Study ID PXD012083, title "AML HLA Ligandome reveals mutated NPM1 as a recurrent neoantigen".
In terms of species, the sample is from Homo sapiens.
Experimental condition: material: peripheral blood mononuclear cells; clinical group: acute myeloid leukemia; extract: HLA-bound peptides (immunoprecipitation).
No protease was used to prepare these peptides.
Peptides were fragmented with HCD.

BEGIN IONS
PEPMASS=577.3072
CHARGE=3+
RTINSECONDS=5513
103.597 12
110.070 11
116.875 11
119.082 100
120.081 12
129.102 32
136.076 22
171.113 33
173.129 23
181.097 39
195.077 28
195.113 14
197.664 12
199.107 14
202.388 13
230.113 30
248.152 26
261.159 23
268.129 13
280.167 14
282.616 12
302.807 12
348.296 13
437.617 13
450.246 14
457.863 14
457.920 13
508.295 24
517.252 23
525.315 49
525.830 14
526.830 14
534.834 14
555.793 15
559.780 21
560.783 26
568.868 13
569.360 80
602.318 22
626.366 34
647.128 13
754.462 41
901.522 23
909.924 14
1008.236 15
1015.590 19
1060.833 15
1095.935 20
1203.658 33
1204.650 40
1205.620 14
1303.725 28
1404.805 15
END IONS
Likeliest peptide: TQPTVGMNFKTPRGPV, probability 0.90
PTMs: none | Molecular formula: C76H124N22O22S | Calculated mass: 1728.8981 Da | Matched intensity: 20% | Bonds covered: 7 of 15 | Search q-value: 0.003 | Order not fixed by the main ion series: T1-Q2, P3-V5, G6-M7, P12-V16
Explained peaks:
120.081: imm(F)
230.113: b2
508.295: y9^2+
525.315: y5
602.318: y11^2+
626.366: y6
754.462: y7
901.522: y8
1205.620: b11